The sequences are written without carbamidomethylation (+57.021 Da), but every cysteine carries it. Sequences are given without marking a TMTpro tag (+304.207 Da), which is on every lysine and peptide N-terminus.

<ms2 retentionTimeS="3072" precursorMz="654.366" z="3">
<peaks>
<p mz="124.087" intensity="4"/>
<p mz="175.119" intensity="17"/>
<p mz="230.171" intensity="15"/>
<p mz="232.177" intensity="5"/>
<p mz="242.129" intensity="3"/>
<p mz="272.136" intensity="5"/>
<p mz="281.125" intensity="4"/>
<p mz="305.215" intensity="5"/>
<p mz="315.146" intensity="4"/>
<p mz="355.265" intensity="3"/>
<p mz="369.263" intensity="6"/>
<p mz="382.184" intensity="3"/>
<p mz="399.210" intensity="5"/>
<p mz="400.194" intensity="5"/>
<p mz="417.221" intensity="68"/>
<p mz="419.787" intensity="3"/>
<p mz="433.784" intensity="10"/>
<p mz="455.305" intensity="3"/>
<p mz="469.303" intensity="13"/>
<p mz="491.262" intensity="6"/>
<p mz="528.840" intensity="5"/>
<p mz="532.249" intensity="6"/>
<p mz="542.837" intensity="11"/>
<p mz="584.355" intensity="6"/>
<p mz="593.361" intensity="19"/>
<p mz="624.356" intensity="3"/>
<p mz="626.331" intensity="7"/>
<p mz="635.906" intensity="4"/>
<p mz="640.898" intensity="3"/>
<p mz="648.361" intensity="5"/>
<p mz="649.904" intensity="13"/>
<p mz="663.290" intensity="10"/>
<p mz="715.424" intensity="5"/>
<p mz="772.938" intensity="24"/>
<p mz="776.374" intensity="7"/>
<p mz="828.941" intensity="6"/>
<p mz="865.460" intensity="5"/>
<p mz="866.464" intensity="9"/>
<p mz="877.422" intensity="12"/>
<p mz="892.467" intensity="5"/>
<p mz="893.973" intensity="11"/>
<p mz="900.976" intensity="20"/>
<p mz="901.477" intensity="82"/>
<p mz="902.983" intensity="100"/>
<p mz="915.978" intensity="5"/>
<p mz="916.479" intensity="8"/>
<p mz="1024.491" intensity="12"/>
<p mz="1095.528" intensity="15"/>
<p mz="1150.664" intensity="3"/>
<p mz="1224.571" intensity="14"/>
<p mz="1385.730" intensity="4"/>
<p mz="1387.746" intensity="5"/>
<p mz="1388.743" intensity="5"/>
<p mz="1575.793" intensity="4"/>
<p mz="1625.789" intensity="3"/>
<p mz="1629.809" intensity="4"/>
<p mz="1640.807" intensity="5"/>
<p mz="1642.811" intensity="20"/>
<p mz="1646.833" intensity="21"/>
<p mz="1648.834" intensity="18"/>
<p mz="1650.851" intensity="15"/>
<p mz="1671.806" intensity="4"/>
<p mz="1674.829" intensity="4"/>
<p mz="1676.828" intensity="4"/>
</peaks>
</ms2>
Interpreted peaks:
175.119: y1+ +R
417.221: y3+ +QN
532.249: y4+ +D
663.290: y5+ +M
776.374: y6+ +I
877.422: y7+ +T
1024.491: y8+ +F
1095.528: y9+ +A
1224.571: y10+ +E
369.263: b1++ +K
433.784: b2++ +E
469.303: b3++ +A
542.837: b4++ +F
593.361: b5++ +T
649.904: b6++ +I
715.424: b7++ +M
772.938: b8++ +D
272.136: y2-NH3+
399.210: y3-H2O+
400.194: y3-NH3+
584.355: b5-H2O++
640.898: b6-H2O++
648.361: p-H2O+++
305.215: intact tag
Best candidate: KEAFTIMDQNR
Match confidence: 99%
Modifications: only the fixed ones
Chemical formula: C73[13C]14H143N19[15N]4O25S
Intensity explained: 40%
Bond coverage: 9 of 10
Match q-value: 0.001
Cleavage: one end was not made by the enzyme
Residues whose order the peaks leave open: Q9-N10

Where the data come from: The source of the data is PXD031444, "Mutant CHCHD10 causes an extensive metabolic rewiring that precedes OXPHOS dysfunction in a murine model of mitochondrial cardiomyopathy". Organism of origin: Mus musculus. Sample conditions: material: heart. The peptides result from digestion with trypsin. The fragmentation method was HCD, and the measurements were made on Orbitrap Fusion Lumos.